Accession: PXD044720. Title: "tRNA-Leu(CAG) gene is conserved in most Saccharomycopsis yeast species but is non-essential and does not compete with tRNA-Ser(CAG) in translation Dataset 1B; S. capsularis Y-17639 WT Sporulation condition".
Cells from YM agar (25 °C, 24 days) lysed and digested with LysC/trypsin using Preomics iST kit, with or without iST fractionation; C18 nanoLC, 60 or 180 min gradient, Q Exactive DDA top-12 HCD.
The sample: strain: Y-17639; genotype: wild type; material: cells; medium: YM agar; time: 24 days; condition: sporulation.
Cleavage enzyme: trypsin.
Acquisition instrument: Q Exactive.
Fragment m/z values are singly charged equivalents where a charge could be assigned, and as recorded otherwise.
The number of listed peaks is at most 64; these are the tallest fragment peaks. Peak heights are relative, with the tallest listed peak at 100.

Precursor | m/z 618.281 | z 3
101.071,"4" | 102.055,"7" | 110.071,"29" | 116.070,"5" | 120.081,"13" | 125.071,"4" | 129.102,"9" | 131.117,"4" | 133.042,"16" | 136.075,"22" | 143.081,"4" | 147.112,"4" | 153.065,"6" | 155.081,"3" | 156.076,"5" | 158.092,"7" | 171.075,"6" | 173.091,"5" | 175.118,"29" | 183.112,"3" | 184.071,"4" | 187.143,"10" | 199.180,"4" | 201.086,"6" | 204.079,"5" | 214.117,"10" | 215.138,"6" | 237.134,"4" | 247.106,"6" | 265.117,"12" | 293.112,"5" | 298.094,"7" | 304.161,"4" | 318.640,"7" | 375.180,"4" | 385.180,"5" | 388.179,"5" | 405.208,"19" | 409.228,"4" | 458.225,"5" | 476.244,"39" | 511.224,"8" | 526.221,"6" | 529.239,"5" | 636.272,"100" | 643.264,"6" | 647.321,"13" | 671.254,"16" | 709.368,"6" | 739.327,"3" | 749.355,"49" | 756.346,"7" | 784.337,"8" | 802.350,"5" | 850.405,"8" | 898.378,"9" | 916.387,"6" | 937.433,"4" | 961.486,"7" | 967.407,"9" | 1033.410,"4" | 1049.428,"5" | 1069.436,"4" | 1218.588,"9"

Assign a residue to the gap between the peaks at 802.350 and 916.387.
gap=114.037; residue=asparagine (N); residue mass=114.043

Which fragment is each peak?
102.055 a1 | 110.071 imm H | 133.042 imm C(cam) | 136.075 imm Y | 155.081 int AT-H2O | 158.092 y1-NH3 | 173.091 int AT | 175.118 y1 | 187.143 int TL-CO | 215.138 int TL | 237.134 int VH | 265.117 a2 | 293.112 b2 | 298.094 int HC[+57.0215] | 304.161 y2 | 318.640 y5++ | 375.180 y6++ | 388.179 y3-NH3 | 405.208 y3 | 476.244 y4 | 511.224 b4-H2O | 529.239 b4 | 636.272 y5 | 671.254 b5-H2O | 749.355 y6 | 784.337 b6-H2O | 802.350 b6 | 850.405 y7 | 898.378 b7-H2O | 916.387 b7 | 937.433 y8

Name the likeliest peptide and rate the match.
EYVHC[+57.0215]LNSTLC[+57.0215]ATER
Match confidence: 99%

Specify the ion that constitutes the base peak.
m/z 636.272 is identified as y5, representing the last 5 residues (CATER), charge 1+.